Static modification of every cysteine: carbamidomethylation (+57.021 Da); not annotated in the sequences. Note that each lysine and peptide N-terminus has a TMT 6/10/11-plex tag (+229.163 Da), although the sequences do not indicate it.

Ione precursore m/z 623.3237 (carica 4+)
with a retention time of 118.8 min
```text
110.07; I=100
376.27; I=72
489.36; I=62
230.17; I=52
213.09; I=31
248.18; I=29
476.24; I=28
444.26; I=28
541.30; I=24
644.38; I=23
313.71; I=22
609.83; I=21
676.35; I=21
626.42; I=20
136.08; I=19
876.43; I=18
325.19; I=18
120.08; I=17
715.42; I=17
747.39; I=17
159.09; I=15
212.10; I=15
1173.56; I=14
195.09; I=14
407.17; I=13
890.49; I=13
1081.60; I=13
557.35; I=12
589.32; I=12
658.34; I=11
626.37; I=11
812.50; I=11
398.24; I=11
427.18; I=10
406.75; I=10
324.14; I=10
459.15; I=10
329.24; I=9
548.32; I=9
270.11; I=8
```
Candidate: VDISAPDMDVHGPDWHLK
Assignment confidence: 95%
Lower-ranked matches: none
Modifications: only the fixed ones | Intensity explained: 73% | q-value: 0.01 | Measured neutral mass: 2489.266 Da | Order not fixed by the main ion series: P6-D9, G12-D14
Annotated peaks:
```text
110.07; I=100 = imm. H
376.27; I=72 = y1
489.36; I=62 = y2
230.17; I=52 = cleaved tag
213.09; I=31 = internal PD
248.18; I=29 = ?
476.24; I=28 = ?
444.26; I=28 = b2
541.30; I=24 = y7++
644.38; I=23 = b4
313.71; I=22 = y3++
609.83; I=21 = y8++
676.35; I=21 = ?
626.42; I=20 = y3
136.08; I=19 = ?
876.43; I=18 = ?
325.19; I=18 = ?
120.08; I=17 = ?
715.42; I=17 = b5
747.39; I=17 = ?
159.09; I=15 = imm. W
212.10; I=15 = ?
1173.56; I=14 = b9
195.09; I=14 = internal HG
407.17; I=13 = internal HGPD
890.49; I=13 = ?
1081.60; I=13 = y7
557.35; I=12 = b3
589.32; I=12 = ?
658.34; I=11 = ?
626.37; I=11 = b4-H2O
812.50; I=11 = y4
398.24; I=11 = y4-NH3++
427.18; I=10 = ?
406.75; I=10 = y4++
324.14; I=10 = internal WH
459.15; I=10 = internal PDMD
329.24; I=9 = b1
548.32; I=9 = ?
270.11; I=8 = internal GPD
```

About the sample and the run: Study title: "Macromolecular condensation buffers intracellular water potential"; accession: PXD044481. The sample under study is from Mus musculus. Conditions of this sample: material: primary lung fibroblasts; tmt channels: control, hypoosmotic, hyperosmotic, low temperature, high temperature (duplicates) mixed in one run. Digestion was done with trypsin. MS2 spectra: HCD, acquired on Q Exactive.